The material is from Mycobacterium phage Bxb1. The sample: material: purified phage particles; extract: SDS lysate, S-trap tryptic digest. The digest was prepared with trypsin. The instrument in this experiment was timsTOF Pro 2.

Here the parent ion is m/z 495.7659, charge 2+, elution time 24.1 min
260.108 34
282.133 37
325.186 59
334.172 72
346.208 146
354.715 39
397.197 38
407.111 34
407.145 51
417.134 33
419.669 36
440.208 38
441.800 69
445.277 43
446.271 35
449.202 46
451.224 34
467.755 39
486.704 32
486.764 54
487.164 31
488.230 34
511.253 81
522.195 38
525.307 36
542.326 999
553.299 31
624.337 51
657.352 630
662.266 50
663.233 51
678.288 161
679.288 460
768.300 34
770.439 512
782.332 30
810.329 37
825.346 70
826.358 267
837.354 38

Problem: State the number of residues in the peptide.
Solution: The peptide is 9 residues long.

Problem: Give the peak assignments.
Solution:
346.208,y(3)
445.277,y(4)
542.326,y(5)
657.352,y(6)
770.439,y(7)
334.172,b(3)
449.202,b(4)
525.307,y(5)-NH3
486.764,precursor-H2O^2+
325.186,int(PVQ)

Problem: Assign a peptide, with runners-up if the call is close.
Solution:
1) GYLDPVQAK (99%)

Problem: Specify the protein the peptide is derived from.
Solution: Major capsid protein (14, Q9B0A7), residues 20 to 28.